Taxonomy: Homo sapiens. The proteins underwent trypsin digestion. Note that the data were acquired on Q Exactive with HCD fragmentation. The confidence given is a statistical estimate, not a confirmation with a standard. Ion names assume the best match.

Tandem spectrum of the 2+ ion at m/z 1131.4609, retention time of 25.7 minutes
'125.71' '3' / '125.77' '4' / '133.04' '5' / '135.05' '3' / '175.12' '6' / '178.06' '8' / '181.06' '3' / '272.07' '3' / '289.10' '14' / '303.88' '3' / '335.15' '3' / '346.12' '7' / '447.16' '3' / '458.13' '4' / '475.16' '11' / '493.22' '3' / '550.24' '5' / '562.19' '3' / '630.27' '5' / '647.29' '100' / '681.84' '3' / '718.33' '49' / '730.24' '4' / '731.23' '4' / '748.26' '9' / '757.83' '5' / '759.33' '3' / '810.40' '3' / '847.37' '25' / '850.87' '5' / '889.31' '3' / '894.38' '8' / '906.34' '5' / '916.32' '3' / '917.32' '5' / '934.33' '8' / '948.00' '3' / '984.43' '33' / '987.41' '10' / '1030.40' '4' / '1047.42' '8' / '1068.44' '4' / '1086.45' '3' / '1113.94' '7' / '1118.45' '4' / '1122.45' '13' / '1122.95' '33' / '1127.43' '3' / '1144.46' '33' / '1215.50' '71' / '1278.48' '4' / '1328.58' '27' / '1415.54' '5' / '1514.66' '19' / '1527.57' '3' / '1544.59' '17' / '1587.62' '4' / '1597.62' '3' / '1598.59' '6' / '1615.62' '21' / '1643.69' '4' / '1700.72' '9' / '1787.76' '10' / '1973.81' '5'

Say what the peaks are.
175.12: y1 | 335.15: y2 | 493.22: y4 | 550.24: y5 | 647.29: y6 | 718.33: y7 | 847.37: y8 | 984.43: y9 | 1144.46: y10 | 1215.50: y11 | 1328.58: y12 | 1514.66: y13 | 757.83: y13^2 | 1643.69: y14 | 1700.72: y15 | 850.87: y15^2 | 1787.76: y16 | 894.38: y16^2 | 1973.81: y18 | 987.41: y18^2 | 289.10: b2 | 346.12: b3 | 475.16: b4 | 562.19: b5 | 748.26: b7 | 934.33: b8 | 1047.42: b9 | 1118.45: b10 | 1278.48: b11 | 1415.54: b12 | 1544.59: b13 | 1615.62: b14 | 630.27: y6-17 | 1127.43: y10-17 | 272.07: b2-17 | 458.13: b4-17 | 730.24: b7-18 | 731.23: b7-17 | 916.32: b8-18 | 1030.40: b9-17 | 1527.57: b13-17 | 1597.62: b14-18 | 1598.59: b14-17 | 133.04: a1 | 447.16: a4 | 906.34: a8 | 1587.62: a14 | 1122.45: precursor-18^2 | 1122.95: precursor-17^2

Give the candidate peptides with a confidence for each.
C[Carbamidomethyl]QGESGEWIAC[Carbamidomethyl]HEAPGGTC[Carbamidomethyl]R (prob. 99%)

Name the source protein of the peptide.
Myomesin-3 (MYOM3, Q5VTT5), residues 412 to 431.

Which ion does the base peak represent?
mz=647.29; ion=y6; description=the last 6 residues (PGGTCR), charge 1+

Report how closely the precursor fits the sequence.
Computed m/z 1131.4597, giving +1.1 ppm error.